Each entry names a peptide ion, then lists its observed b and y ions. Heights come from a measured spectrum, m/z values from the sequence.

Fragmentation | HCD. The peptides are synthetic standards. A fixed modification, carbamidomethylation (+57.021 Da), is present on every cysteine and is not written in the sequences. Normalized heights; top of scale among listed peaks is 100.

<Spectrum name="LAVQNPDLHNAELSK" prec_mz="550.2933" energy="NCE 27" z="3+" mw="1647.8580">
<Mz>147.113 185.128 234.145 284.197 347.229 399.709 412.255 456.251 526.298 547.309 562.291 619.312 661.352 683.341 732.876 768.394 798.410 911.495 1026.521 1123.574 1237.617</Mz>
<abundance>7 57 8 7 7 5 5 14 3 4 43 61 10 39 100 45 11 6 3 25 7</abundance>
<ann>"y1" "b2" "y2" "b3" "y3" "y7²⁺" "b4" "y8²⁺" "b5" "y5" "y10²⁺" "y11²⁺" "y6" "y12²⁺" "y13²⁺" "y14²⁺" "y7" "y8" "y9" "y10" "y11"</ann>
</Spectrum>

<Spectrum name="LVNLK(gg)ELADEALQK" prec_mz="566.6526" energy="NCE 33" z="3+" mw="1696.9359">
<Mz>147.113 213.160 275.171 327.203 388.255 440.287 459.293 588.335 620.333 629.836 682.425 686.378 703.362 712.393 743.399 774.399 776.422 792.933 811.467 887.483 924.551 1016.526 1258.664 1310.695 1371.748</Mz>
<abundance>12 48 23 34 17 8 27 31 2 44 4 23 76 10 20 100 3 7 16 48 3 63 17 3 2</abundance>
<ann>"y1" "b2" "y2" "b3" "y3" "b4" "y4" "y5" "b10²⁺" "y10²⁺" "b5" "y11²⁺" "y6" "b12²⁺" "y12²⁺" "y7" "b13²⁺" "y13²⁺" "b6" "y8" "b7" "y9" "y10" "b11" "y11"</ann>
</Spectrum>

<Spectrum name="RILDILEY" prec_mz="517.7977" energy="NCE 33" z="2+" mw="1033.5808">
<Mz>182.081 270.192 306.197 311.124 383.277 498.303 611.388 724.472 853.514</Mz>
<abundance>79 3 2 1 2 12 96 68 100</abundance>
<ann>"y1" "b2" "b5²⁺" "y2" "b3" "b4" "b5" "b6" "b7"</ann>
</Spectrum>

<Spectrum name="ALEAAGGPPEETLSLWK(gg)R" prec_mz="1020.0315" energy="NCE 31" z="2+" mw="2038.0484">
<Mz>175.119 185.128 314.171 385.208 417.257 456.245 513.267 570.288 603.336 667.341 686.865 716.420 735.391 763.902 764.394 792.412 803.452 827.931 863.450 916.536 927.971 1017.584 1146.627 1275.669 1372.722 1469.775 1526.796 1583.818 1654.855 1725.892</Mz>
<abundance>9 15 19 14 9 4 3 7 17 3 6 8 100 7 6 7 21 4 4 8 2 14 10 4 20 34 14 25 7 2</abundance>
<ann>"y1" "b2" "b3" "b4" "y2" "b5" "b6" "b7" "y3" "b8" "y10²⁺" "y4" "y11²⁺" "y12²⁺" "b9" "y13²⁺" "y5" "y14²⁺" "y15²⁺" "y6" "y16²⁺" "y7" "y8" "y9" "y10" "y11" "y12" "y13" "y14" "y15"</ann>
</Spectrum>

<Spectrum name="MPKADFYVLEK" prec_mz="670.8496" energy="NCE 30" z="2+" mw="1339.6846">
<Mz>147.113 229.101 276.155 357.195 389.239 428.233 476.733 488.308 543.260 556.803 605.329 651.371 690.328 798.440 853.391 913.467 952.460 984.504 1065.544 1112.599 1194.586 1209.651</Mz>
<abundance>16 7 15 10 16 10 3 7 5 58 100 5 3 13 9 22 17 55 10 30 6 22</abundance>
<ann>"y1" "b2" "y2" "b3" "y3" "b4" "b8²⁺" "y4" "b5" "y9²⁺" "y10²⁺" "y5" "b6" "y6" "b7" "y7" "b8" "y8" "b9" "y9" "b10" "y10"</ann>
</Spectrum>

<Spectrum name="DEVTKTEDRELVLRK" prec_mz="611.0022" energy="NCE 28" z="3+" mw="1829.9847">
<Mz>245.077 344.145 457.301 514.814 629.859 693.907 744.431 793.965</Mz>
<abundance>67 17 17 25 50 33 100 42</abundance>
<ann>"b2" "b3" "y7²⁺" "y8²⁺" "y10²⁺" "y11²⁺" "y12²⁺" "y13²⁺"</ann>
</Spectrum>

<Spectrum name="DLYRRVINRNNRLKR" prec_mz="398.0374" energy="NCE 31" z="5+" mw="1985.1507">
<Mz>175.119 303.214 343.725 352.696 395.243 400.746 416.298 428.265 458.772</Mz>
<abundance>40 10 10 10 100 30 20 30 10</abundance>
<ann>"y1" "y2" "y5²⁺" "b5²⁺" "y9³⁺" "y6²⁺" "y3" "y10³⁺" "b7²⁺"</ann>
</Spectrum>

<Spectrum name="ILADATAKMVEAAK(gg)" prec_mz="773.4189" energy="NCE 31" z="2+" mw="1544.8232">
<Mz>227.175 261.156 298.213 332.193 403.230 413.239 484.277 532.273 567.303 585.324 631.341 656.361 660.335 762.381 890.476 915.497 961.514 1014.565 1062.561 1133.598 1143.608 1214.645 1248.625 1285.682 1319.662 1432.746</Mz>
<abundance>43 100 6 49 17 6 5 7 7 11 5 7 14 6 8 16 32 15 21 12 9 11 11 11 23 5</abundance>
<ann>"b2" "y1" "b3" "y2" "y3" "b4" "b5" "y4" "y10²⁺" "b6" "y5" "b7" "y12²⁺" "y6" "y7" "b9" "y8" "b10" "y9" "y10" "b11" "b12" "y11" "b13" "y12" "y13"</ann>
</Spectrum>

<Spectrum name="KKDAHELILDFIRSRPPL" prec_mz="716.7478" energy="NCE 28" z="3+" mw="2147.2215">
<Mz>129.102 132.102 229.155 257.197 326.207 372.224 411.727 443.261 468.269 493.301 550.814 569.341 580.320 663.898 709.363 720.440 784.962 853.491 889.010 912.018 946.523 985.594 1010.571 1163.642</Mz>
<abundance>46 6 4 15 14 10 2 8 3 52 4 8 10 6 4 22 24 38 39 6 100 3 34 8</abundance>
<ann>"b2²⁺" "y1" "y2" "b2" "y3" "b3" "b7²⁺" "b4" "b8²⁺" "y8²⁺" "y9²⁺" "y5" "b5" "y11²⁺" "b6" "y12²⁺" "y13²⁺" "y14²⁺" "y15²⁺" "b15²⁺" "y16²⁺" "y8" "y17²⁺" "b10"</ann>
</Spectrum>

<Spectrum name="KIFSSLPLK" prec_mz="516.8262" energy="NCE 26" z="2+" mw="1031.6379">
<Mz>147.113 242.186 260.197 357.250 387.231 389.255 470.334 476.287 557.366 644.398 676.403 773.456 791.466 886.540 904.550</Mz>
<abundance>11 13 3 21 2 3 3 1 4 16 14 2 100 12 49</abundance>
<ann>"y1" "b2" "y2" "y3" "b7²⁺" "b3" "y4" "b4" "y5" "y6" "b6" "b7" "y7" "b8" "y8"</ann>
</Spectrum>

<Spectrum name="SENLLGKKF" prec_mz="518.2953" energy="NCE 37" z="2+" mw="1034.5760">
<Mz>166.086 217.082 294.181 331.125 353.237 410.258 422.276 444.209 474.779 479.298 557.293 592.382 705.466 819.509 870.504</Mz>
<abundance>20 100 68 82 3 7 19 21 3 52 2 50 16 20 1</abundance>
<ann>"y1" "b2" "y2" "b3" "y6²⁺" "y7²⁺" "y3" "b4" "y8²⁺" "y4" "b5" "y5" "y6" "y7" "b8"</ann>
</Spectrum>

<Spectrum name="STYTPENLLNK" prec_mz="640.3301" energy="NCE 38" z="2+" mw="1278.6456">
<Mz>147.113 189.087 261.156 352.150 374.240 414.235 453.198 487.324 601.367 730.409 827.462 928.510 1091.573</Mz>
<abundance>22 50 67 8 40 34 7 23 37 22 100 20 6</abundance>
<ann>"y1" "b2" "y2" "b3" "y3" "y7²⁺" "b4" "y4" "y5" "y6" "y7" "y8" "y9"</ann>
</Spectrum>

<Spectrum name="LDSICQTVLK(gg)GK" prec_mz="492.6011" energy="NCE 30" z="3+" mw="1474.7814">
<Mz>147.113 204.134 229.118 280.182 316.150 429.234 446.272 524.284 559.356 589.265 658.425 759.472 818.371 887.531 1030.524 1047.562</Mz>
<abundance>19 26 33 5 14 5 56 14 100 6 34 28 6 8 5 11</abundance>
<ann>"y1" "y2" "b2" "y4²⁺" "b3" "b4" "y3" "y8²⁺" "y4" "b5" "y5" "y6" "b7" "y7" "b9" "y8"</ann>
</Spectrum>

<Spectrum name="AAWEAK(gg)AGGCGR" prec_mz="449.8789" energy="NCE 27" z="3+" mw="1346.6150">
<Mz>143.081 175.119 225.100 232.140 253.611 289.129 329.161 392.171 410.198 445.717 449.193 458.203 506.214 510.238 529.241 577.251 603.278 638.796 771.378 819.389 890.426 1019.469</Mz>
<abundance>25 5 4 6 4 3 9 9 25 35 17 7 93 14 4 100 37 6 4 13 23 9</abundance>
<ann>"b2" "y1" "y4²⁺" "y2" "y5²⁺" "y6²⁺" "b3" "y3" "y7²⁺" "y8²⁺" "y4" "b4" "y5" "y9²⁺" "b5" "y6" "y10²⁺" "y11²⁺" "b6" "y7" "y8" "y9"</ann>
</Spectrum>